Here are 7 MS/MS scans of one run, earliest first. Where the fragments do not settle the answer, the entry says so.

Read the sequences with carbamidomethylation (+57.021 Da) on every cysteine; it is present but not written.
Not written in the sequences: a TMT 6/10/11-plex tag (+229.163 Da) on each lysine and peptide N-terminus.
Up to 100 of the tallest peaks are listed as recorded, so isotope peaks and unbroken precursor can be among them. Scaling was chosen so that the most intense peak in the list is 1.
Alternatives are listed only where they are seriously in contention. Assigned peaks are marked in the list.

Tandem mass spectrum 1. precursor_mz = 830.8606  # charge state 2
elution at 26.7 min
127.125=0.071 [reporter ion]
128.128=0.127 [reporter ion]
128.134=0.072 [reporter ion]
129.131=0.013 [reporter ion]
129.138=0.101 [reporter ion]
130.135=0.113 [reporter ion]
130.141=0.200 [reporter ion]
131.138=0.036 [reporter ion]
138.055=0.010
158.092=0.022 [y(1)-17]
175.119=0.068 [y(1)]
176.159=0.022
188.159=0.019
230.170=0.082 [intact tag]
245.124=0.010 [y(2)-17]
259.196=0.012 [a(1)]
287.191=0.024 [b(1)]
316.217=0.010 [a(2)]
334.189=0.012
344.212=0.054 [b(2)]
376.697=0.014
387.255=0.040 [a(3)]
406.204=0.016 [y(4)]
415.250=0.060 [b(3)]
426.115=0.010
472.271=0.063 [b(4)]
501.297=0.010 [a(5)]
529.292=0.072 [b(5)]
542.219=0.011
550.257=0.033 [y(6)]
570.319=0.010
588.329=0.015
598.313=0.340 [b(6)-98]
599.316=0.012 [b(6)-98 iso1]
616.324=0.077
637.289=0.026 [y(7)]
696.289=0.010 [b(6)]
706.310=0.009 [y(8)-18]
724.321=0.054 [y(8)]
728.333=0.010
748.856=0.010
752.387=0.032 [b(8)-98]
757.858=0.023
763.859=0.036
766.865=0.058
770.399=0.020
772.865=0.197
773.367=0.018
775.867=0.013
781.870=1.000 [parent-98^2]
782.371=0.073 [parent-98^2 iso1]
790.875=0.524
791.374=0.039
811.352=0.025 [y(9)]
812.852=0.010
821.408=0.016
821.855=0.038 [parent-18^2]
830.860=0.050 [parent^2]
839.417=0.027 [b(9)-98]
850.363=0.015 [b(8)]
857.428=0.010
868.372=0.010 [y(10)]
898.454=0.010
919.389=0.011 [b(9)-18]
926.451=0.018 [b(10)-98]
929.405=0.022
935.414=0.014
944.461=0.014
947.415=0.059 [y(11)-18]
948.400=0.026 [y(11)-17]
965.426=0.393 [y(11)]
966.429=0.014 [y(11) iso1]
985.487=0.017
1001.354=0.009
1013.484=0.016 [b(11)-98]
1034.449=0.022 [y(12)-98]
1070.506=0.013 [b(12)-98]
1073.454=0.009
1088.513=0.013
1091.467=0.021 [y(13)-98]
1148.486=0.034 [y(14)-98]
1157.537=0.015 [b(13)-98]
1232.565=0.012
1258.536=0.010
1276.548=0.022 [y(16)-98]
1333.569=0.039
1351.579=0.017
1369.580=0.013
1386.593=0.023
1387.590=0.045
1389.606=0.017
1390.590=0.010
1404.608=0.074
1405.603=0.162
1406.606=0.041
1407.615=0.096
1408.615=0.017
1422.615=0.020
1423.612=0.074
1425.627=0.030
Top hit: GGAGGS(ph)PGSSSGSGSSR, probability 0.99
Mods: phosphorylation on S6; Formula: C57[13C]4H103N21[15N]O30P; Monoisotopic mass: 1659.7053 Da; Matched intensity: 65%; Order not fixed by the main ion series: G12-S13, G14-S16

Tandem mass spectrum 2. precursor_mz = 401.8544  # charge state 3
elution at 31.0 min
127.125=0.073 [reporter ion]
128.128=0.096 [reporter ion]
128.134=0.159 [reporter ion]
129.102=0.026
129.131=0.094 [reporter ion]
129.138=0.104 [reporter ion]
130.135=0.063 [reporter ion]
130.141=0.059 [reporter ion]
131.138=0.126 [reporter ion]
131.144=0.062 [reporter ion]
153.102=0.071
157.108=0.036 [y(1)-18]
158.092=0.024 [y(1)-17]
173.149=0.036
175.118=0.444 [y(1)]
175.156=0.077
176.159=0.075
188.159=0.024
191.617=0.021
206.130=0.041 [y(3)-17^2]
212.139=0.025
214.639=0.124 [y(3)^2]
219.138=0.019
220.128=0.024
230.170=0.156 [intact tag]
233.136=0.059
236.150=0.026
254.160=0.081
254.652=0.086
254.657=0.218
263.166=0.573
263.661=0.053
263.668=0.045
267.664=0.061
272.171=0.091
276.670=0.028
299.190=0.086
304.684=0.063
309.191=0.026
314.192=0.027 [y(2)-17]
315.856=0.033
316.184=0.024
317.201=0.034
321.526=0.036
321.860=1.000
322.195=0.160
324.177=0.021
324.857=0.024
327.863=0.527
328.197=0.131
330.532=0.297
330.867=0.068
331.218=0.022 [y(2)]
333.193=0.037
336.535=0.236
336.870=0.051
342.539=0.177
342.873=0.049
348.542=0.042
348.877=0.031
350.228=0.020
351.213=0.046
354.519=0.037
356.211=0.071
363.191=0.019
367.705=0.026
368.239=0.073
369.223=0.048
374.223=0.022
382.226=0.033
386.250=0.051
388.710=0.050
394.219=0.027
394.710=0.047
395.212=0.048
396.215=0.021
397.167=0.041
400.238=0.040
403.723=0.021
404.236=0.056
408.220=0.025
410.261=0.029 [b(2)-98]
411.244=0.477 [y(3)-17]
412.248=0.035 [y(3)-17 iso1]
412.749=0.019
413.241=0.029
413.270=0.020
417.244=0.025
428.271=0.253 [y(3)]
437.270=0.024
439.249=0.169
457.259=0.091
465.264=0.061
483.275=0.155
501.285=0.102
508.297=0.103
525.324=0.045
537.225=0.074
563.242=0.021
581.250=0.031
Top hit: T(ph)PST(ph)PRR, probability 0.75; alternatively T(ph)PS(ph)TPRR, probability 0.15

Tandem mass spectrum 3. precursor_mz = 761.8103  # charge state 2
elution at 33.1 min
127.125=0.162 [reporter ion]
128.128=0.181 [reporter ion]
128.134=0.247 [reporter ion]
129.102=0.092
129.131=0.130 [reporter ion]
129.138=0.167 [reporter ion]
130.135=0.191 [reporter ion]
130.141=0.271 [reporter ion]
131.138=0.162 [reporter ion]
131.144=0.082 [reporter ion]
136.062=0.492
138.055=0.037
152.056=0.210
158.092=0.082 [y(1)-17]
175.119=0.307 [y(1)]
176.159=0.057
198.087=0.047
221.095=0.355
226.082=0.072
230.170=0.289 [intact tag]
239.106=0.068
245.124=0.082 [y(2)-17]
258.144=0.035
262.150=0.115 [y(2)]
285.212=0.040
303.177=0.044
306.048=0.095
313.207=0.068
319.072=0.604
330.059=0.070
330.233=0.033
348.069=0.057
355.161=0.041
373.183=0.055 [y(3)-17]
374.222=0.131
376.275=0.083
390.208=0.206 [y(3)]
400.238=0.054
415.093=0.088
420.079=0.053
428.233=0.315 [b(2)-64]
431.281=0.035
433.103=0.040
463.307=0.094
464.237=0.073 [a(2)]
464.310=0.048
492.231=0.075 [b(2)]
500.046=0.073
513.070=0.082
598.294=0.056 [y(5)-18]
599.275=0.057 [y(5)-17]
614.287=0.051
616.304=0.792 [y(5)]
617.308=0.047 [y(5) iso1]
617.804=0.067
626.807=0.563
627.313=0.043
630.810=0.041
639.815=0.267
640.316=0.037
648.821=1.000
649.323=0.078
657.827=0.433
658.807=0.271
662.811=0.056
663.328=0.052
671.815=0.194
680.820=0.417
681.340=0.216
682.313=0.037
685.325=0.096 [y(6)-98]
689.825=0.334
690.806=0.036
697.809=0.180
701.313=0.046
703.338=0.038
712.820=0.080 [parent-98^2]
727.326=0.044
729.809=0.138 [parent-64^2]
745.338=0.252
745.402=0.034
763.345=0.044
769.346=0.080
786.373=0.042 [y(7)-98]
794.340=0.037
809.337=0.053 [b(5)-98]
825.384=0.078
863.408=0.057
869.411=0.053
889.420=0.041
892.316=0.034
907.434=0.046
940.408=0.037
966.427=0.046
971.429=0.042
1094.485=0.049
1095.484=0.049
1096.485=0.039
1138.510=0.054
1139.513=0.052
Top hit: M(ox)DM(ox)TS(ph)PEQSR, probability 0.70; alternatively M(ox)DM(ox)T(ph)SPEQSR, probability 0.25

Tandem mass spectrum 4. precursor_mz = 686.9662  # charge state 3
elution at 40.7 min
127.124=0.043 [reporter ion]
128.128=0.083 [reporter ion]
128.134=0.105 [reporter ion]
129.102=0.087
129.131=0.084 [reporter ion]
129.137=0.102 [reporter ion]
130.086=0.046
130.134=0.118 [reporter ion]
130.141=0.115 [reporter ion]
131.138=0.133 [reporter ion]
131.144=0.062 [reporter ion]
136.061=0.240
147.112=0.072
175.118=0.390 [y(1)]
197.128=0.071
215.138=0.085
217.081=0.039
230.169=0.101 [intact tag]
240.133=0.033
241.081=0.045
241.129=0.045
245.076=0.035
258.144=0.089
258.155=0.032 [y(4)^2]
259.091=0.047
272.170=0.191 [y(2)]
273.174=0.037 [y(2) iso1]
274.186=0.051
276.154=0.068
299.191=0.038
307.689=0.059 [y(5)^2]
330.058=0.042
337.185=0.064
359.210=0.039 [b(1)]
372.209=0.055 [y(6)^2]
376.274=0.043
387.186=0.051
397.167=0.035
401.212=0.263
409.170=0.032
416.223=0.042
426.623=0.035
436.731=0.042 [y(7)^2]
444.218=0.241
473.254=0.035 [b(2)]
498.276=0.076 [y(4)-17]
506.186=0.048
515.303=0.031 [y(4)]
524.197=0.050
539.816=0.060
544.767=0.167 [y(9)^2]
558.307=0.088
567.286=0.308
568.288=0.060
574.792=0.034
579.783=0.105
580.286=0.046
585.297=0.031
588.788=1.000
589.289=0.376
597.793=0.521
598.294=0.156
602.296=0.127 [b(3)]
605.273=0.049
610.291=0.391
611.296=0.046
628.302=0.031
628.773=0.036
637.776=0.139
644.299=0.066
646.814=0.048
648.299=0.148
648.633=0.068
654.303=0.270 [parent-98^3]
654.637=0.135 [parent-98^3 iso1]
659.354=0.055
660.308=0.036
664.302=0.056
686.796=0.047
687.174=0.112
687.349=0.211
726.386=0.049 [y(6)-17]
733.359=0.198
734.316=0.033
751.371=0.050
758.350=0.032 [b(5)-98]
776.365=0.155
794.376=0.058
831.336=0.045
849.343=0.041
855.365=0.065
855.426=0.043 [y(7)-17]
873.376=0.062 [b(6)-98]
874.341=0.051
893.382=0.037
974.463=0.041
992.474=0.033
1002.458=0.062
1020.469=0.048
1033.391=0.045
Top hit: ENESS(ph)DSEEEVSRPR, probability 0.55; alternatively ENES(ph)SDSEEEVSRPR, probability 0.45

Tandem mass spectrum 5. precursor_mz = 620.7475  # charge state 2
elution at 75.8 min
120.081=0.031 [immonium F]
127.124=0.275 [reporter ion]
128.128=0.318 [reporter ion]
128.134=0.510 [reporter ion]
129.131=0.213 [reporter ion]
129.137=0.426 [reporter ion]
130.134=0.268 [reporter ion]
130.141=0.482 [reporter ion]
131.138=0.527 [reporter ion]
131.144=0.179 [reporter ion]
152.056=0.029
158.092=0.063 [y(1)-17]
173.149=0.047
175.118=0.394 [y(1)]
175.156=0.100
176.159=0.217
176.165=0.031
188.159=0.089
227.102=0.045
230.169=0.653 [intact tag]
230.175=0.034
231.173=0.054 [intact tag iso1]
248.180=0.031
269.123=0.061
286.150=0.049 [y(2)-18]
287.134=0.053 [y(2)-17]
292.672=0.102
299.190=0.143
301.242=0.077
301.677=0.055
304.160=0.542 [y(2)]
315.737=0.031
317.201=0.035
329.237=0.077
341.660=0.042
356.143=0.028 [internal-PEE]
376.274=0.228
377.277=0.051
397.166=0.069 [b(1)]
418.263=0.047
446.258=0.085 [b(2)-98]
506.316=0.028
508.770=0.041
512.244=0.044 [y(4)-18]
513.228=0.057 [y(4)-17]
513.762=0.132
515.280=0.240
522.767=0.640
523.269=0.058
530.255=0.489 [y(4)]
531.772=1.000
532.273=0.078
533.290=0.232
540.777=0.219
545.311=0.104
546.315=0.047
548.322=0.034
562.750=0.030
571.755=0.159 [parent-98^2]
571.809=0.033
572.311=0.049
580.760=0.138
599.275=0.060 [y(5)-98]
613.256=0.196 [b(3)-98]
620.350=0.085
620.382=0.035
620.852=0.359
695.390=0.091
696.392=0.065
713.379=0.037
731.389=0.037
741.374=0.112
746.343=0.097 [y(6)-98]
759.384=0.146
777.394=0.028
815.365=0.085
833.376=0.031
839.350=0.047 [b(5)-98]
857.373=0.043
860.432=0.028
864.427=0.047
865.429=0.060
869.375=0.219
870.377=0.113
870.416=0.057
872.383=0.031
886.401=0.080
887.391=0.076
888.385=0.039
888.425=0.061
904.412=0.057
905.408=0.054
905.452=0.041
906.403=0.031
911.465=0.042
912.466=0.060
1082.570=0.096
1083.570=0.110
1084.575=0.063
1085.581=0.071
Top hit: S(ph)FS(ph)PEER, probability 0.99
Mods: phosphorylation on S1 and phosphorylation on S3; Formula: C44[13C]4H76N11[15N]O22P2; Monoisotopic mass: 1239.4777 Da; Matched intensity: 47%; Order not fixed by the main ion series: F2-S3, P4-E5

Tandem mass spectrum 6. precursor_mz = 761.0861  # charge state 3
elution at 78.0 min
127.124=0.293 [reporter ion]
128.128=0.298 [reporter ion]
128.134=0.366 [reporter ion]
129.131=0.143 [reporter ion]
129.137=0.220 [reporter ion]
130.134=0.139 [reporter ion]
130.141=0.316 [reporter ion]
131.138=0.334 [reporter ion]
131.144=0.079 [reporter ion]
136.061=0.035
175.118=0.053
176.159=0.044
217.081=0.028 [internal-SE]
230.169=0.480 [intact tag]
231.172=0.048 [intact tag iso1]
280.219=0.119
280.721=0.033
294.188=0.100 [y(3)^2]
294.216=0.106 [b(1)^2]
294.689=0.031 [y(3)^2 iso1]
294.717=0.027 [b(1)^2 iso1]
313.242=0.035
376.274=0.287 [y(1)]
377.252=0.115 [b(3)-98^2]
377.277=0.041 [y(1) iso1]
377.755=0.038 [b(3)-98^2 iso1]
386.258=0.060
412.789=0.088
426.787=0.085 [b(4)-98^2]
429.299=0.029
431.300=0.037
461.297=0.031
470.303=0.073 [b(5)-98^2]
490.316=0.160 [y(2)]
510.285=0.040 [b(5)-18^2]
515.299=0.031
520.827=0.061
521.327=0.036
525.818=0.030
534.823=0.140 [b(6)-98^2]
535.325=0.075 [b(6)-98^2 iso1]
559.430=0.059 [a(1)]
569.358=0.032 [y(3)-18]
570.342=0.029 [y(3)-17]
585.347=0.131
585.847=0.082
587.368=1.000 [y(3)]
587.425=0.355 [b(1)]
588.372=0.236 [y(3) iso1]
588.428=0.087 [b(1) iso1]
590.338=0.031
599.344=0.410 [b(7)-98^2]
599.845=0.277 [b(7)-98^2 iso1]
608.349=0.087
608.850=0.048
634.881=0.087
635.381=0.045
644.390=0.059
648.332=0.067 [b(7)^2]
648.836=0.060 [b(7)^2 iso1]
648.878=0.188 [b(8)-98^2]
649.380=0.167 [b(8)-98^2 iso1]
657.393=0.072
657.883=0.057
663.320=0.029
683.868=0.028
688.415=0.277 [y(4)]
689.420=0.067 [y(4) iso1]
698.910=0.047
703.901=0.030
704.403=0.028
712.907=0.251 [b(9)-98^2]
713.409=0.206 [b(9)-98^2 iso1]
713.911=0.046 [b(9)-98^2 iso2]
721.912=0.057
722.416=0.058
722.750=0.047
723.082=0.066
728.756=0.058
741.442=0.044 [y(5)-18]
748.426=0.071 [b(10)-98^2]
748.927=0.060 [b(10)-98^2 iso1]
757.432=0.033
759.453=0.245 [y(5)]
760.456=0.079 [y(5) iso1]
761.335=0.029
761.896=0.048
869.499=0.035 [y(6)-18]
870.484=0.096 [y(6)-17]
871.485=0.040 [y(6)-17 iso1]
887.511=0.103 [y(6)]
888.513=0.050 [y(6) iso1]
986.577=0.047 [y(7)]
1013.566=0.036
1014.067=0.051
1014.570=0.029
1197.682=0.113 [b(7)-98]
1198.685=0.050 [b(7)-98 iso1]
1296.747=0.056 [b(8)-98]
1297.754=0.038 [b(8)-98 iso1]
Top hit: KPS(ph)VSEEVQATPNK, probability 0.95; alternatively KPSVS(ph)EEVQATPNK, probability 0.05
Mods: phosphorylation on S3; Formula: C88[13C]12H169N21[15N]3O33P; Monoisotopic mass: 2280.2335 Da; Matched intensity: 81%; Order not fixed by the main ion series: P2-E7

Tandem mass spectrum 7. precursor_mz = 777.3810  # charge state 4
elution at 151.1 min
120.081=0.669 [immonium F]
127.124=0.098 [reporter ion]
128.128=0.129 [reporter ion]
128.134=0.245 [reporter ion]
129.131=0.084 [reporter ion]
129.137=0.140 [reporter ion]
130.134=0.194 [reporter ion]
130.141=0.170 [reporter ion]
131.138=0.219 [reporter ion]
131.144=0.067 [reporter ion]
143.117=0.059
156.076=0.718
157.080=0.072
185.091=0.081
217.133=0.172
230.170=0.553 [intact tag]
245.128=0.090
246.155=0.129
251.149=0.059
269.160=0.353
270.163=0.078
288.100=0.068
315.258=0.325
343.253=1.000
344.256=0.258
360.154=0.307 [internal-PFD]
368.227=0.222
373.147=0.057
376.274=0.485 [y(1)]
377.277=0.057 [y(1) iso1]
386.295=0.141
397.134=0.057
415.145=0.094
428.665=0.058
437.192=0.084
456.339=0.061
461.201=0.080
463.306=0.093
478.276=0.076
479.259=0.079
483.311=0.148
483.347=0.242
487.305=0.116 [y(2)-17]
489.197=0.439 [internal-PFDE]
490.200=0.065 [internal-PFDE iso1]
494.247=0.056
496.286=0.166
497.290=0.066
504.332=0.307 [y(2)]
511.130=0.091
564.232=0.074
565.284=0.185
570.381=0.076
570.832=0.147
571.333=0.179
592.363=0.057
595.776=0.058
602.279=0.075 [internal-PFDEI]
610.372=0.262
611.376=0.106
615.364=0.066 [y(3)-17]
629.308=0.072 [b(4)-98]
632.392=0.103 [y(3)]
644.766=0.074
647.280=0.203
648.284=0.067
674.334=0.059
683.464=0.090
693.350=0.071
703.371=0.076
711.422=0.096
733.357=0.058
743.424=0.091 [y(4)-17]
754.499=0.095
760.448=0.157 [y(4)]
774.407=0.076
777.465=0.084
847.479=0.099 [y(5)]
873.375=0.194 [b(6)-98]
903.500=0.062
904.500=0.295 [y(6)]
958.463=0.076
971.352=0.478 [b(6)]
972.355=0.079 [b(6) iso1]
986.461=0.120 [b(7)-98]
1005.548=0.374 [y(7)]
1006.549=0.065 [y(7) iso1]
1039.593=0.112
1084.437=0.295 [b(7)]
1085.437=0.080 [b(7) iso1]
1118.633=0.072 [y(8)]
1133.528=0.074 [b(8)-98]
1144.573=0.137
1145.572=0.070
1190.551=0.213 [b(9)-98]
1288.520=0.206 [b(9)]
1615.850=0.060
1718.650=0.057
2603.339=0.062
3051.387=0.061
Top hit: SES(ph)NEDLFGLVPFDEITGSQQQK, probability 0.85; alternatively S(ph)ESNEDLFGLVPFDEITGSQQQK, probability 0.10
Mods: phosphorylation on S3; Formula: C127[13C]8H211N30[15N]2O49P; Monoisotopic mass: 3105.4949 Da; Matched intensity: 48%; Order not fixed by the main ion series: S1-D6, F8-G9, L10-E15

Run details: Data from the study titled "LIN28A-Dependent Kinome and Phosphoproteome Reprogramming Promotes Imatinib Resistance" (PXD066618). Taxon: Homo sapiens. The study compares the proteome and phosphoproteome of the K562 chronic myeloid leukemia cell line with an imatinib-resistant derivative (ImR), cultured with or without imatinib, to find mediators of tyrosine kinase inhibitor resistance. Further TMT plexes compare ImR cells with LIN28A shRNA knockdown against scrambled control, and K562 cells overexpressing LIN28A against empty vector. Each run is a high-pH fraction of one multiplexed TMT-11plex pool, so conditions are mixed within each run. Sample details: material: cells; medium: IMDM with GlutaMAX and 10% fetal bovine serum; extract: pSer/pThr phosphopeptides (Ti4+-IMAC). Digestion enzyme: trypsin. Instrument: Q Exactive Plus, HCD.